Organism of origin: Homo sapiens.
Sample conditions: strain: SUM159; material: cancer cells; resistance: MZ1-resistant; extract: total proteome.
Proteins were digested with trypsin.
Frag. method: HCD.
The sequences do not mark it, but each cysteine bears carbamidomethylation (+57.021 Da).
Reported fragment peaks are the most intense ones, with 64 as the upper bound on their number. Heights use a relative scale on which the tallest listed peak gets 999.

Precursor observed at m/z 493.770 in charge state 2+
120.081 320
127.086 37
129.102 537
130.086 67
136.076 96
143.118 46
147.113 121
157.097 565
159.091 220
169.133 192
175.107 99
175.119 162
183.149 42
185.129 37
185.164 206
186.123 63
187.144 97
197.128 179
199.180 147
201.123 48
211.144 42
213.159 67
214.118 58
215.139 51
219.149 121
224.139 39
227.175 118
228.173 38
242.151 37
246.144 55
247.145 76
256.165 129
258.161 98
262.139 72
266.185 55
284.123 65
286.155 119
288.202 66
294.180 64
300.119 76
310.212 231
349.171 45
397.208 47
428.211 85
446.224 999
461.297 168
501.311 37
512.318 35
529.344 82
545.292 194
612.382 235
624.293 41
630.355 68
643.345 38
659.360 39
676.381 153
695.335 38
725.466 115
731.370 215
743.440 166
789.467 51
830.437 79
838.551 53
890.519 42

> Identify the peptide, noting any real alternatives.
  (+43.01)-LVWVPSDK 0.90

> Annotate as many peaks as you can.
446.224 is y4, 157.097 is b1, 129.102 is a1, 159.091 is imm. W, 731.370 is y6, 545.292 is y5, 169.133 is internal VP-CO, 197.128 is internal VP, 256.165 is b2, 147.113 is y1, 286.155 is internal VW, 258.161 is internal VW-CO, 428.211 is y4-H2O, 830.437 is y7, 300.119 is internal PSD, 262.139 is y2, 130.086 is y1-NH3, 349.171 is y3, 228.173 is a2

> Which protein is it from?
Myosin-9 (MYH9, P35579), residues 31 to 38.

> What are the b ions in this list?
b1 and b2.

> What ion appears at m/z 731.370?
Peak m/z 731.370 -> y6: the last 6 residues (WVPSDK), charge 1+.

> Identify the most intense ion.
m/z 446.224 is y4: the last 4 residues (PSDK), charge 1+.